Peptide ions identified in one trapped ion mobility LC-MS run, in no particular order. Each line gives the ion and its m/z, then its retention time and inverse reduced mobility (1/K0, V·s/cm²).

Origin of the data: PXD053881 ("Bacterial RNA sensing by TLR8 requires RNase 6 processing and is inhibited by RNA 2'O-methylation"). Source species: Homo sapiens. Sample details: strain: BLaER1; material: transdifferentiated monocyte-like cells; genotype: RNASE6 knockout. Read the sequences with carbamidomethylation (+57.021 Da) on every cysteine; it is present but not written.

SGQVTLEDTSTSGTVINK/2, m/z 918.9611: 38.0 min, 1/K0 1.114
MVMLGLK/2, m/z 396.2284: 47.4 min, 1/K0 0.741
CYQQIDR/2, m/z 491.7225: 9.0 min, 1/K0 0.824
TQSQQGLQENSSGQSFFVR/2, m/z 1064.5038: 48.0 min, 1/K0 1.194
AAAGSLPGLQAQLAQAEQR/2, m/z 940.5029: 64.8 min, 1/K0 1.111
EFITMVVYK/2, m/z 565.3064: 66.4 min, 1/K0 0.888
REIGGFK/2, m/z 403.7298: 6.9 min, 1/K0 0.790
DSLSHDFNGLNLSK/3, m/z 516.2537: 54.4 min, 1/K0 0.769
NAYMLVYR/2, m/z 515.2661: 43.9 min, 1/K0 0.852
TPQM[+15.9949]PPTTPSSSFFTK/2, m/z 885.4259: 49.3 min, 1/K0 1.078
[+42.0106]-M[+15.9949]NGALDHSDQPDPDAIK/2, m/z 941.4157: 36.2 min, 1/K0 1.125
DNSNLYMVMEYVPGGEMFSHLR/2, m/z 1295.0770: 90.3 min, 1/K0 1.319
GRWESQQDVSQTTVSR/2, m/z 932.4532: 19.6 min, 1/K0 1.109
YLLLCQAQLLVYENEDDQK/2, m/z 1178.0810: 85.1 min, 1/K0 1.256
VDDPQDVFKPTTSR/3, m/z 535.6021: 35.4 min, 1/K0 0.804
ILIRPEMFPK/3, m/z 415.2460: 54.0 min, 1/K0 0.790
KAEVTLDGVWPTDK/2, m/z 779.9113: 54.7 min, 1/K0 1.042
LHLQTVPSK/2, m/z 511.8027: 15.5 min, 1/K0 0.838
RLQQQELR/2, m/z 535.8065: 6.9 min, 1/K0 0.879
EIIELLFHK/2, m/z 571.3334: 72.2 min, 1/K0 0.909
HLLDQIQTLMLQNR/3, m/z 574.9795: 79.9 min, 1/K0 0.855
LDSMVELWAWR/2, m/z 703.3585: 86.2 min, 1/K0 0.959
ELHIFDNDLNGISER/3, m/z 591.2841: 73.0 min, 1/K0 0.866
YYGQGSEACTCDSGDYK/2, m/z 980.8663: 20.8 min, 1/K0 1.121
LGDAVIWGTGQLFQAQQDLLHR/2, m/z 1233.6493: 87.0 min, 1/K0 1.475
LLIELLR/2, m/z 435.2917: 75.0 min, 1/K0 0.802
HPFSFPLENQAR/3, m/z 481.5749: 48.6 min, 1/K0 0.756
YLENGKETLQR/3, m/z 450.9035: 13.0 min, 1/K0 0.768
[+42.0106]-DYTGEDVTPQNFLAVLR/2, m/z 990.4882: 90.8 min, 1/K0 1.119
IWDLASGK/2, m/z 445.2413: 39.9 min, 1/K0 0.807
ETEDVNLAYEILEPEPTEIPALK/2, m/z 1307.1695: 88.0 min, 1/K0 1.344
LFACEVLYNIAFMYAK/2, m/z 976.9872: 94.4 min, 1/K0 1.158
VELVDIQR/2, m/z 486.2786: 39.7 min, 1/K0 0.836
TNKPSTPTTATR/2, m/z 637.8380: 6.4 min, 1/K0 0.932
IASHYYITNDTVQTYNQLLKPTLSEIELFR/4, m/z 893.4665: 87.8 min, 1/K0 0.927
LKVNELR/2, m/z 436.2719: 12.5 min, 1/K0 0.813
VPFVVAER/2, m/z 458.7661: 37.3 min, 1/K0 0.798
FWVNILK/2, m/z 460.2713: 73.4 min, 1/K0 0.836
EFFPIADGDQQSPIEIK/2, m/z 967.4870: 78.5 min, 1/K0 1.138
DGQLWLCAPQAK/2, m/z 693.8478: 59.1 min, 1/K0 0.946